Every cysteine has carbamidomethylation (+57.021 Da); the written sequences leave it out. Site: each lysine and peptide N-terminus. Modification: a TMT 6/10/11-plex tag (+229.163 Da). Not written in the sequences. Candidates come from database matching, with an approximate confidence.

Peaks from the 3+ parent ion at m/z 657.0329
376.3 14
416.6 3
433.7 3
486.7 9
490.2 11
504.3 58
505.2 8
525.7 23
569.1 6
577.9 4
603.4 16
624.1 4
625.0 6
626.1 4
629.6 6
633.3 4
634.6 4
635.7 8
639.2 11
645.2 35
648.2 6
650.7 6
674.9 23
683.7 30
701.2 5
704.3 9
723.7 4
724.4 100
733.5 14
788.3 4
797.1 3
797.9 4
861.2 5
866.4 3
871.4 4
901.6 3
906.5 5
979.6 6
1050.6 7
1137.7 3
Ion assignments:
  376.3 y1+
  504.3 y2+
  603.4 y3+
  704.3 y4+
  866.4 b6+
  979.6 b7+
  490.2 b7++
  1050.6 b8+
  525.7 b8++
  1137.7 b9+
  633.3 b10++
  683.7 b11++
  733.5 b12++
  901.6 y6-H2O+
  486.7 y7-H2O++
  724.4 b12-H2O++
  674.9 y10++ or b11-H2O++
  505.2 y2+ M+1
Top candidate: STM(ox)GPFIASQTVQK [0.99]
Elemental formula: C81[13C]8H147N19[15N]2O26S | Calculated monoisotopic mass: 1968.0756 Da | Precursor mass error: +0.6 ppm | Share of listed intensity explained: 71% | Species: Paratrimastix pyriformis

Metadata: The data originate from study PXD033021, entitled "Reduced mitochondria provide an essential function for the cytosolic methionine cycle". Taxonomy: Paratrimastix pyriformis. Recorded for this sample: material: cells; tmt channels: differential centrifugation subcellular fractions (LOPIT). The peptides result from digestion with trypsin. MS/MS on Orbitrap Fusion, fragmentation by CID. Fragment tolerance: 0.5 m/z.